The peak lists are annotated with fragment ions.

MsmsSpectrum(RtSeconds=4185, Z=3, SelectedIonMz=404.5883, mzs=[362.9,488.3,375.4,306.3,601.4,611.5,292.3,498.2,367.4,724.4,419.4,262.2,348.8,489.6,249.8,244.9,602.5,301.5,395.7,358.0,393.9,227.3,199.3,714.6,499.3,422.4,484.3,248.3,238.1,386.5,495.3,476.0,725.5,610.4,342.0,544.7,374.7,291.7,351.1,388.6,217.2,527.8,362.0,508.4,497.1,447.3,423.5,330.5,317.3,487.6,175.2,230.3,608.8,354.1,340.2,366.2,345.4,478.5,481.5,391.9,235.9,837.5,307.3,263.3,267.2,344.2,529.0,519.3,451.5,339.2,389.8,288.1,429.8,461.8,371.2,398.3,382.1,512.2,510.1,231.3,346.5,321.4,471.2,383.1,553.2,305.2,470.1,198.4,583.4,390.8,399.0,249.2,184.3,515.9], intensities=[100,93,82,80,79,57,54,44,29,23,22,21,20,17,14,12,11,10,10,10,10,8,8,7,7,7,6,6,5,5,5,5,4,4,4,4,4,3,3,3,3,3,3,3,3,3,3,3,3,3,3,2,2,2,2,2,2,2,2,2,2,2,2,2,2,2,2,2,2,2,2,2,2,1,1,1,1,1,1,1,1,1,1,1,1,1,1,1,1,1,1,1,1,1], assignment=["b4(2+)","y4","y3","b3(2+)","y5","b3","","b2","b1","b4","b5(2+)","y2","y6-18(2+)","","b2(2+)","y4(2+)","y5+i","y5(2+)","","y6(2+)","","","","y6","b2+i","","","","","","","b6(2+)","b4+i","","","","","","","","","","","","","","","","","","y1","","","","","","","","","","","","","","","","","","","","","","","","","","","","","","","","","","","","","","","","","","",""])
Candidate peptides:
1. (tmt)-HMLLLLSR [0.99]
Chemical formula: C52[13C]4H99N14[15N]O12S
Theoretical neutral mass: 1210.7423 Da
Error: +0.6 ppm
Explained intensity: 74%
Bond coverage: 7 of 7
Organism: Homo sapiens
Cleavage: one end was not made by the enzyme

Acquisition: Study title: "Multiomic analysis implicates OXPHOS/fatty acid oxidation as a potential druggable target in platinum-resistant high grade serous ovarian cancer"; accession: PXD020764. The sample derives from Homo sapiens. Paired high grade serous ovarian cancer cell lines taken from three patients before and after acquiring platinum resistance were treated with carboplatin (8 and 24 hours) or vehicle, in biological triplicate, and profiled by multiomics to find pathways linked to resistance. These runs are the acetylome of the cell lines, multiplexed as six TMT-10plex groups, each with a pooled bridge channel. Sample details: material: cells; health: high grade serous ovarian cancer; extract: acetyl-lysine peptide enrichment (acetylome); multiplexed conditions: cell line pairs (platinum-sensitive and resistant), carboplatin 8 h, 24 h or vehicle, plus bridge channel. Digestion enzyme: trypsin. For these measurements the instrument was Orbitrap Fusion and fragmentation was done by CID. Low-resolution MS/MS; allow 0.5 m/z on fragment masses.